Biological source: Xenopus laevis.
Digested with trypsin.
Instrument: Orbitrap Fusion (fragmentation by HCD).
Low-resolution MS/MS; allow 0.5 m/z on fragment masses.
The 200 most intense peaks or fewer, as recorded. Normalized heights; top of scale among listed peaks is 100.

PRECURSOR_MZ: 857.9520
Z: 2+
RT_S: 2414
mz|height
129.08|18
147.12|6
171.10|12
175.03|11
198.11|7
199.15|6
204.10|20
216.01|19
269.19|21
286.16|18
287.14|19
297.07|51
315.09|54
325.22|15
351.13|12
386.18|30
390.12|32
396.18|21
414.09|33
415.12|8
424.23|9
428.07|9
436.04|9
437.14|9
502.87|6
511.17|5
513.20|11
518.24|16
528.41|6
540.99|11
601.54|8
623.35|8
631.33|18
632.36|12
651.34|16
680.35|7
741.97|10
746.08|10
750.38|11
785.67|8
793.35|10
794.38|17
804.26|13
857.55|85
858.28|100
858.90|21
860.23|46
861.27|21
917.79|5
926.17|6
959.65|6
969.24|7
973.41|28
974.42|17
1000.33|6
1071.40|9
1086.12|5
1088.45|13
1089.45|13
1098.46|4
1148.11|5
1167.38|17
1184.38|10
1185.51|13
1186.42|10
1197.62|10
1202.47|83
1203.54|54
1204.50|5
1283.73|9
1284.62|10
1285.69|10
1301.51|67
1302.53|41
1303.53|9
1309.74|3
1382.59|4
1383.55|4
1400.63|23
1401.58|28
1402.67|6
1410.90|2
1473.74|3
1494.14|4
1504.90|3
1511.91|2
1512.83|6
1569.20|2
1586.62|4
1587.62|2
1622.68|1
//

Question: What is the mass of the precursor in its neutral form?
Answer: M = (m/z − 1.00728) × 2 = 1713.889 Da.

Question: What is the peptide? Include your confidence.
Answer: GASVVVNDLGGDIKGEGK
Estimated confidence: 99%

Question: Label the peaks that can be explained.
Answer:
* 147.12 = y1
* 204.10 = y2
* 390.12 = y4
* 518.24 = y5
* 631.33 = y6
* 860.23 = y9
* 973.41 = y10
* 1088.45 = y11
* 1202.47 = y12
* 1301.51 = y13
* 651.34 = y13++
* 1400.63 = y14
* 750.38 = y15++
* 1586.62 = y16
* 794.38 = y16++
* 216.01 = b3
* 315.09 = b4
* 414.09 = b5
* 513.20 = b6
* 1197.62 = b13
* 1071.40 = y11-NH3
* 1185.51 = y12-NH3
* 1284.62 = y13-NH3
* 1383.55 = y14-NH3
* 198.11 = b3-H2O
* 297.07 = b4-H2O
* 396.18 = b5-H2O
* 287.14 = a4
* 386.18 = a5
* 129.08 = b2 or y1-H2O
* 415.12 = b5 iso1
* 861.27 = y9 iso1
* 974.42 = y10 iso1
* 1186.42 = y12-NH3 iso1
* 1203.54 = y12 iso1
* 1302.53 = y13 iso1
* 1587.62 = y16 iso1

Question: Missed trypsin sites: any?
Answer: Missed cleavages: 1; C-terminal to K14.